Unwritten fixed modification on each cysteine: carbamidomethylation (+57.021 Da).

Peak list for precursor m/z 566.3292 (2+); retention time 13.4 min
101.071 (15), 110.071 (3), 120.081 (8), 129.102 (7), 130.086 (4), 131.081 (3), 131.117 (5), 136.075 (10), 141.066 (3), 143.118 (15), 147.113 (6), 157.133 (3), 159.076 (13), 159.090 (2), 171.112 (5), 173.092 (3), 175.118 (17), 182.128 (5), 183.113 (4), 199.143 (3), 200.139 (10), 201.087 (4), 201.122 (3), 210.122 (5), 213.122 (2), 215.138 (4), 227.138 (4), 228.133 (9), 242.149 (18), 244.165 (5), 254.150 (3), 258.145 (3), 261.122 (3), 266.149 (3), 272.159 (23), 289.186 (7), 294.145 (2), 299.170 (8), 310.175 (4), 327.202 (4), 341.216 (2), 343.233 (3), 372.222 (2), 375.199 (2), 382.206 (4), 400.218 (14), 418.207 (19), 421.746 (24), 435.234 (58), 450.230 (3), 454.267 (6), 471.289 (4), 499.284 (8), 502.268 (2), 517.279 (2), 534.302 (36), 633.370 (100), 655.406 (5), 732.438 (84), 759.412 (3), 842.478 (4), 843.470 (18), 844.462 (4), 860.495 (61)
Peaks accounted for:
mz,ion
175.118,y1 +R
435.234,y3 +PY
534.302,y4 +V
633.370,y5 +V
732.438,y6 +V
860.495,y7 +Q
159.076,b2 +TG
272.159,b3 +I
400.218,b4 +Q
499.284,b5 +V
418.207,y3-NH3
517.279,y4-NH3
843.470,y7-NH3
141.066,b2-H2O
254.150,b3-H2O
382.206,b4-H2O
131.081,a2
244.165,a3
372.222,a4
471.289,a5
143.118,internal GI-CO
171.112,internal GI
199.143,internal VV
200.139,internal QV-CO
228.133,internal QV
242.149,internal IQ
261.122,internal PY
299.170,internal GIQ
327.202,internal QVV
341.216,internal IQV
101.071,imm(Q)
136.075,imm(Y)
Sequence: TGIQVVVPYR
Confidence: very strong, 99%
Modified residues: none; Chemical formula: C52H86N14O14; Error: -0.8 ppm; Backbone bonds with an ion: 7 of 9; Organism: Dictyostelium discoideum; Observed mass: 1130.644 Da

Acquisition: The study's record names Dictyostelium discoideum and Salmonella enterica subsp. enterica serovar Typhimurium str. 14028S. The proteins underwent trypsin digestion. The measurements used Q Exactive as the mass spectrometer and HCD for fragmentation.